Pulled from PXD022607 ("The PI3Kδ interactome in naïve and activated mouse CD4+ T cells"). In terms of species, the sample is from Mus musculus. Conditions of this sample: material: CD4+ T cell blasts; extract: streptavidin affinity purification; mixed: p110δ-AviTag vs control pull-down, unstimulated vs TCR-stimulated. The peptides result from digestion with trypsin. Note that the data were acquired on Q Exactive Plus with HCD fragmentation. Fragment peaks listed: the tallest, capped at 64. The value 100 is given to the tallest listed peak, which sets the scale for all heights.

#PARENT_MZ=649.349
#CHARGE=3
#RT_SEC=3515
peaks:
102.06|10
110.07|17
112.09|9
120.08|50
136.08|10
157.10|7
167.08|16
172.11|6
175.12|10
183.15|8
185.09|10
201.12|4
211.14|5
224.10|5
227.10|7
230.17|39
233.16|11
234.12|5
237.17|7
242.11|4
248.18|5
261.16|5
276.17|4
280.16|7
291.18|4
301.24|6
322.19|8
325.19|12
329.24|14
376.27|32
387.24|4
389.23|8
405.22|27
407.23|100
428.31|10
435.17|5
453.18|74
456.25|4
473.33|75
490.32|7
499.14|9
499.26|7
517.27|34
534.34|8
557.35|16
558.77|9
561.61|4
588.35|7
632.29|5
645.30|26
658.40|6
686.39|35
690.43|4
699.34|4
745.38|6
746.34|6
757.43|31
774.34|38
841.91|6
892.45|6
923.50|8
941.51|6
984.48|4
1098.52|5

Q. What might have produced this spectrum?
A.
* (tmt)-EGGGDEPLNFLDPK(tmt) [highly likely, 90%]

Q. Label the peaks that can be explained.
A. 102.06 = immonium E, 120.08 = immonium F, 230.17 = cleaved tag, 237.17 = y2++, 325.19 = internal-PLN, 376.27 = y1, 473.33 = y2, 588.35 = y3, 645.30 = b5, 774.34 = b6, 984.48 = b8, 1098.52 = b9